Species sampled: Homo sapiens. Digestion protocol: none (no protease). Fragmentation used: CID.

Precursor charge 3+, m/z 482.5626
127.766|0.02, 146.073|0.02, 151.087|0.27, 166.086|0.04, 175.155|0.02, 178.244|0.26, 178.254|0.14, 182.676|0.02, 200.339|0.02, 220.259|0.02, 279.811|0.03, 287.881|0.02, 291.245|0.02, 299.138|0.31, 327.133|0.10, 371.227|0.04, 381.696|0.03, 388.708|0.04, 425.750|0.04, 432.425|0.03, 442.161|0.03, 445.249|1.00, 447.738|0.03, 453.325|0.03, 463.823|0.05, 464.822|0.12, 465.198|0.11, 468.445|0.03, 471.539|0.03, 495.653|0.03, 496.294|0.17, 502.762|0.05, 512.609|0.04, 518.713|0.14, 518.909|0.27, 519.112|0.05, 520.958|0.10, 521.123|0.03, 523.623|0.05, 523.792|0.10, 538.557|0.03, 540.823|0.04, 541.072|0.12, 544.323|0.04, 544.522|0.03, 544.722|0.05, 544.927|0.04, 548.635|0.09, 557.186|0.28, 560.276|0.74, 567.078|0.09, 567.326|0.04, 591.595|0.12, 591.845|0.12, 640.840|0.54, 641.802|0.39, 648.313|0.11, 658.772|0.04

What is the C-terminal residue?
Phenylalanine, F.

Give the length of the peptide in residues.
Peptide length = 10 residues.

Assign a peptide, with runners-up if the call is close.
YYDDLKYRYF, 99%

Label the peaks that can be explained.
y1 (166.09), a2 (299.14), b2 (327.13), y5++ (388.71), b3 (442.16), y6++ (445.25), y7++ (502.76), b4 (557.19), y8++ (560.28), y9++ (641.80), y4 (648.31)

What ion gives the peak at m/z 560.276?
The identity of the m/z 560.276 peak is y8++: the last 8 residues (DDLKYRYF), charge 2+.

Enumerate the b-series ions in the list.
b2, b3 and b4.

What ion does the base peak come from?
The annotation at m/z 445.249 is y6++, which stands for the last 6 residues (LKYRYF), charge 2+.